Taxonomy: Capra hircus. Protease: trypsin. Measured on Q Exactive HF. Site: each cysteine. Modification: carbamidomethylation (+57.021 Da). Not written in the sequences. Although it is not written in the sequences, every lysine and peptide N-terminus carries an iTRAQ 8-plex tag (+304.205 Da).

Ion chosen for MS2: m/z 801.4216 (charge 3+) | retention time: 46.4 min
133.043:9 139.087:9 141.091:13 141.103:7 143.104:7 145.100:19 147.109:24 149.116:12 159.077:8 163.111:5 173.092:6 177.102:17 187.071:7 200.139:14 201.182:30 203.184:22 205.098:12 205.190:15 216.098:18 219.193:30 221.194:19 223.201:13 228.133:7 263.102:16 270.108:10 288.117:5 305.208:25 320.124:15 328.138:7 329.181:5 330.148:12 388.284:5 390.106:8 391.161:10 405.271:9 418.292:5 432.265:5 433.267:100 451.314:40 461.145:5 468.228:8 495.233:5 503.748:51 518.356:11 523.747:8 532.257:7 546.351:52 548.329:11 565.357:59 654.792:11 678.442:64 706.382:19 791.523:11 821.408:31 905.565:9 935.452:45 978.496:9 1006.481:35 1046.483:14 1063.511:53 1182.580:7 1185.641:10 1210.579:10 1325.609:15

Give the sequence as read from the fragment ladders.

The neutral mass of the precursor (m/z 801.4216, 3+) is 2401.243 Da.

We read the y series from the C-terminus, starting from water plus a proton (19.018):
y1 451.314: +432.296 = K(+304.21)
y2 565.357: +114.043 = N
y3 678.442: +113.085 = L/I
y4 791.523: +113.081 = L/I
y5 905.565: +114.042 = N
Difference between MH+ and the last y ion: 1496.69 = an unassigned stretch

b series, N-terminal residue first, counted from a proton (1.007):
b1 433.267: +432.260 = Q with the terminal +304.21
b2 546.351: +113.084 = L/I
b3 706.382: +160.031 = C(+57.02)
b4 821.408: +115.026 = D
b5 935.452: +114.044 = N
b6 1006.481: +71.029 = A
b7 1063.511: +57.030 = G
b8 1210.579: +147.068 = F
b9 1325.609: +115.030 = D

The complement of y 905.565 lies 172.08 from b 1325.609: a gap that may be A + T (this step gives no order)

Partial sequence: QLCDNAGFD<172.08>NLLNK. L = Leu or Ile.

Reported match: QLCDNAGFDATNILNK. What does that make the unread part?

- AT: calculated 172.085, observed 172.08
The whole peptide comes to 2401.252 Da, against 2401.243 measured.

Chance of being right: 99%
Identified fragments:
133.04: imm(C(cam))
159.08: DA-CO internal
173.09: AT internal
177.10: GF-CO internal
187.07: DA internal
200.14: NI-CO internal
205.10: GF internal
216.10: TN internal
228.13: NI internal
263.10: FD internal
270.11: DAT-H2O internal
288.12: DAT internal
305.21: intact tag
320.12: GFD internal
329.18: TNI internal
390.11: CDN internal
391.16: AGFD internal
405.27: a1
433.27: b1
451.31: y1
461.15: CDNA internal
518.36: a2
546.35: b2
548.33: y2-NH3
565.36: y2
678.44: y3
706.38: b3
791.52: y4
821.41: b4
905.57: y5
935.45: b5
978.50: a6
1006.48: b6
1046.48: b7-NH3
1063.51: b7
1182.58: a8
1210.58: b8
1325.61: b9